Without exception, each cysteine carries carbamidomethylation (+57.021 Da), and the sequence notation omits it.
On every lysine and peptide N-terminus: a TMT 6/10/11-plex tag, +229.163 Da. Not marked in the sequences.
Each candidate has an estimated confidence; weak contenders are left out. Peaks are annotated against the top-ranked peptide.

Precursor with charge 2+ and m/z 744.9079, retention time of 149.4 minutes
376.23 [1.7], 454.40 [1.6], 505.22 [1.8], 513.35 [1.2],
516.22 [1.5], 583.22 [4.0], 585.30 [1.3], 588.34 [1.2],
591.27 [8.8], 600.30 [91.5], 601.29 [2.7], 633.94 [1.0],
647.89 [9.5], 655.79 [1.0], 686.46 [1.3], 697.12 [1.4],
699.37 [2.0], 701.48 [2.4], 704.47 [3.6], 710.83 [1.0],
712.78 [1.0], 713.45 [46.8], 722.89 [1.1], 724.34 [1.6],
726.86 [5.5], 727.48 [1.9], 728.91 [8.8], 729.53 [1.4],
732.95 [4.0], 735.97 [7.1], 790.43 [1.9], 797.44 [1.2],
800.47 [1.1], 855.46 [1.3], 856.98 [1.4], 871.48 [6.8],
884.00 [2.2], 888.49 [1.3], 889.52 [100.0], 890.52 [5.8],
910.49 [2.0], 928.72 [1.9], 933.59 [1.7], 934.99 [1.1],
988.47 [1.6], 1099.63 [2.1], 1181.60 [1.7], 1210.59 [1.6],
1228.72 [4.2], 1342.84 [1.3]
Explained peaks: 600.30 is y5 | 699.37 is y6 | 889.52 is b7 | 1099.63 is b9 | 1228.72 is b10 | 583.22 is y5-NH3 | 871.48 is b7-H2O | 735.97 is p-H2O 2+ | 601.29 is y5 isotope | 890.52 is b7 isotope
Likeliest peptide: SIASTTVPLENQ (prob. 0.99)
PTMs: only the fixed ones
Molecular formula: C61[13C]4H110N15[15N]O23
Precursor mass error: -1.5 ppm
Backbone bonds with an ion: 4 of 11
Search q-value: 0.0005
Observed mass: 1487.801 Da
Residues whose order the peaks leave open: S1-T6, P8-L9, N11-Q12

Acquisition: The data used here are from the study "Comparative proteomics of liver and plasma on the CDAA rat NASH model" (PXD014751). The biological material was derived from Rattus norvegicus. Sample conditions: strain: Han Wistar (RjHan:WI); time: 12 weeks on diet; diet: CDAA and CSAA animals mixed in one TMT plex. The sample was digested using trypsin. The peptide ions were fragmented by CID; the mass spectrometer was Orbitrap Fusion Lumos. Fragment m/z values are accurate only to about 0.5.